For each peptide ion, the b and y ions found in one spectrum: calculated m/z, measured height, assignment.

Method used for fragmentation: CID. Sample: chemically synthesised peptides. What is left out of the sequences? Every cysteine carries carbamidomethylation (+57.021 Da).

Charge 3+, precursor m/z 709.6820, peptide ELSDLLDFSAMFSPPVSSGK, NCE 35
	[243.134,2] (b2)
	[336.190,2] (y7^2)
	[378.198,2] (y4)
	[453.240,1] (y9^2)
	[518.760,2] (y10^2)
	[554.279,1] (y11^2)
	[558.277,2] (b5)
	[574.320,3] (y6)
	[597.795,5] (y12^2)
	[671.361,22] (b6)
	[758.404,6] (y8)
	[785.385,100] (y15^2)
	[786.388,26] (b7)
	[841.927,24] (y16^2)
	[899.440,14] (y17^2)
	[905.473,5] (y9)
	[933.456,7] (b8)
	[942.956,33] (y18^2)
	[1036.513,1] (y10)
	[1091.526,2] (b10)
	[1222.566,1] (b11)

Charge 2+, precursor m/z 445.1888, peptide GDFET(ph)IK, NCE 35
	[147.113,12] (y1)
	[173.056,33] (b2)
	[260.197,13] (y2)
	[320.124,17] (b3)
	[359.165,98] (y5^2)
	[416.678,20] (y6^2)
	[570.253,44] (y4)
	[630.181,5] (b5)
	[717.322,100] (y5)
	[743.265,3] (b6)

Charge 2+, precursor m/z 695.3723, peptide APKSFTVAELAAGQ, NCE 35
	[204.098,11] (y2)
	[275.135,26] (y3)
	[346.172,29] (y4)
	[459.256,45] (y5)
	[466.248,5] (b9^2)
	[522.790,42] (b10^2)
	[531.293,11] (b5)
	[558.308,100] (b11^2)
	[588.299,34] (y6)
	[593.827,66] (b12^2)
	[611.327,8] (y12^2)
	[622.338,55] (b13^2)
	[632.340,18] (b6)
	[659.336,66] (y7)
	[659.854,24] (y13^2)
	[731.409,53] (b7)
	[758.404,16] (y8)
	[802.446,32] (b8)
	[859.452,11] (y9)
	[931.488,74] (b9)
	[1006.520,8] (y10)
	[1044.572,61] (b10)
	[1115.609,84] (b11)
	[1186.647,97] (b12)
	[1243.668,74] (b13)

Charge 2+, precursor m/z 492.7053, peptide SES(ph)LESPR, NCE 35
	[175.119,6] (y1)
	[217.082,48] (b2)
	[244.627,1] (y4^2)
	[272.172,29] (y2)
	[359.204,100] (y3)
	[384.080,8] (b3)
	[449.189,8] (y7^2)
	[488.246,10] (y4)
	[601.330,19] (y5)
	[626.207,27] (b5)
	[713.239,5] (b6)
	[768.329,62] (y6)
	[810.292,1] (b7)

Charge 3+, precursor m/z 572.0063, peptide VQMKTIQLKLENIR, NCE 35
	[175.119,5] (y1)
	[228.134,10] (b2)
	[288.203,2] (y2)
	[359.175,1] (b3)
	[386.737,3] (y6^2)
	[402.246,5] (y3)
	[415.234,2] (b7^2)
	[443.279,4] (y7^2)
	[471.776,3] (b8^2)
	[487.270,4] (b4)
	[507.309,3] (y8^2)
	[531.289,11] (y4)
	[535.823,3] (b9^2)
	[563.851,21] (y9^2)
	[588.317,1] (b5)
	[592.365,17] (b10^2)
	[614.375,16] (y10^2)
	[644.373,28] (y5)
	[656.886,2] (b11^2)
	[678.422,22] (y11^2)
	[701.401,2] (b6)
	[713.908,2] (b12^2)
	[743.942,100] (y12^2)
	[770.450,2] (b13^2)
	[772.468,7] (y6)
	[807.972,2] (y13^2)
	[829.460,5] (b7)
	[885.552,3] (y7)
	[942.544,6] (b8)
	[1013.610,2] (y8)

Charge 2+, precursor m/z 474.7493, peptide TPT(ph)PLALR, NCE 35
	[175.119,8] (y1)
	[199.108,32] (b2)
	[236.666,2] (y4^2)
	[285.192,6] (y5^2)
	[288.203,7] (y2)
	[359.240,16] (y3)
	[375.699,40] (y6^2)
	[380.122,53] (b3)
	[424.225,50] (y7^2)
	[569.377,100] (y5)
	[590.259,7] (b5)
	[661.296,2] (b6)
	[750.391,7] (y6)
	[774.380,2] (b7)

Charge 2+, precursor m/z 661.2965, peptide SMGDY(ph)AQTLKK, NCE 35
	[219.080,3] (b2)
	[275.208,3] (y2)
	[276.101,1] (b3)
	[388.292,4] (y3)
	[391.128,4] (b4)
	[466.236,7] (y7^2)
	[489.340,10] (y4)
	[523.750,5] (y8^2)
	[552.260,100] (y9^2)
	[617.398,13] (y5)
	[634.158,3] (b5)
	[688.435,10] (y6)
	[705.195,1] (b6)
	[833.254,3] (b7)
	[931.465,13] (y7)
	[934.301,2] (b8)
	[1046.492,3] (y8)
	[1047.385,5] (b9)
	[1103.513,20] (y9)
	[1175.480,3] (b10)

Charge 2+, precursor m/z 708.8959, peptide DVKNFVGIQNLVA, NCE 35
	[343.198,3] (b3)
	[416.250,3] (y4)
	[437.245,2] (b8^2)
	[457.241,3] (b4)
	[544.309,62] (y5)
	[558.296,6] (b10^2)
	[601.848,14] (y11^2)
	[604.309,15] (b5)
	[614.838,90] (b11^2)
	[651.382,18] (y12^2)
	[657.393,5] (y6)
	[664.372,70] (b12^2)
	[714.414,3] (y7)
	[760.399,4] (b7)
	[813.483,17] (y8)
	[873.483,100] (b8)
	[960.551,3] (y9)
	[1001.541,15] (b9)
	[1074.594,11] (y10)
	[1115.584,5] (b10)
	[1202.689,2] (y11)
	[1228.668,17] (b11)

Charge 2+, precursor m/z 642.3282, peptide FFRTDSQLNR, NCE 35
	[289.162,2] (y2)
	[295.144,3] (b2)
	[402.246,4] (y3)
	[417.209,1] (y7^2)
	[451.245,10] (b3)
	[495.260,6] (y8^2)
	[498.251,1] (b8^2)
	[530.305,3] (y4)
	[552.293,3] (b4)
	[555.272,1] (b9^2)
	[568.794,4] (y9^2)
	[617.337,100] (y5)
	[667.320,85] (b5)
	[732.363,10] (y6)
	[754.352,3] (b6)
	[833.411,31] (y7)
	[882.410,12] (b7)
	[995.495,12] (b8)
	[1109.537,20] (b9)